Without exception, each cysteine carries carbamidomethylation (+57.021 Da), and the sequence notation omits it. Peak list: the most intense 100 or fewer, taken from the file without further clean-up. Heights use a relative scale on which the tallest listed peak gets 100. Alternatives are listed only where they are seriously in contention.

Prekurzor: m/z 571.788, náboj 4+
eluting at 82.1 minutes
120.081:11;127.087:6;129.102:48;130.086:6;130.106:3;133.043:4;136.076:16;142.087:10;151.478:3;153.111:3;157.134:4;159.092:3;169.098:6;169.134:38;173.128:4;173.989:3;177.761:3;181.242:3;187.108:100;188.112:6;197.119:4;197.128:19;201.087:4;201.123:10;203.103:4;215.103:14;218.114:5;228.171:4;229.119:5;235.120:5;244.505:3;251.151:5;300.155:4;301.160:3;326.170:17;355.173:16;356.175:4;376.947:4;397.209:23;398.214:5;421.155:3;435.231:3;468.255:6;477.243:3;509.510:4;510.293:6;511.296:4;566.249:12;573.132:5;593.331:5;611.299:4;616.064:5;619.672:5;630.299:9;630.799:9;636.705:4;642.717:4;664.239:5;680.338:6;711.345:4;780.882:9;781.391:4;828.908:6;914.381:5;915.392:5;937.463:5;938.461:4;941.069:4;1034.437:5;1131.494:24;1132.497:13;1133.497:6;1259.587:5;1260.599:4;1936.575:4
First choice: DVPVEALTTVKPYCNEIHAQ (firm, 99%)
Formula: C100H158N26O33S; Calculated monoisotopic mass: 2283.1205 Da; Bonds covered: 11 of 19; Observed mass: 2283.123 Da; Termini: one end was not made by the enzyme; Residues whose order the peaks leave open: D1-V2, P3-V4, E5-A6, T8-V10, Y13-C14, N15-E16, A19-Q20
Labelled peaks: 187.11 = a2, 169.13 = internal VP-CO, 1131.49 = y9, 397.21 = internal PVEA, 197.13 = internal VP, 326.17 = internal PVE, 355.17 = y3, 136.08 = imm(Y), 215.10 = b2, 1132.50 = y9 isotope, 566.25 = y9^2, 201.12 = internal TV, 630.80 = y10^2 isotope, 630.30 = y10^2, 780.88 = y13^2, 828.91 = y14-NH3^2, 510.29 = internal PVEAL, 188.11 = a2 isotope, 468.26 = y4, 1133.50 = y9 2nd isotope, 398.21 = internal PVEA isotope, 1034.44 = y8, 664.24 = internal PYCNE, 251.15 = internal IH, 1259.59 = y10, 229.12 = internal VE, 218.11 = y2, 937.46 = y16^2, 173.13 = internal TV-CO, 356.18 = y3 isotope, 201.09 = y2-NH3, 611.30 = b6, 300.16 = internal VEA, 228.17 = internal VK, 781.39 = y13^2 isotope, 1260.60 = y10 isotope, 133.04 = imm(C(cam)), 711.35 = y6, 203.10 = internal TT, 511.30 = internal PVEAL isotope, 421.16 = internal PYC

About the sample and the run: Proteins were cut into peptides with Asp-N. Instrument used: Orbitrap Exploris 480. Fragmentation used: HCD.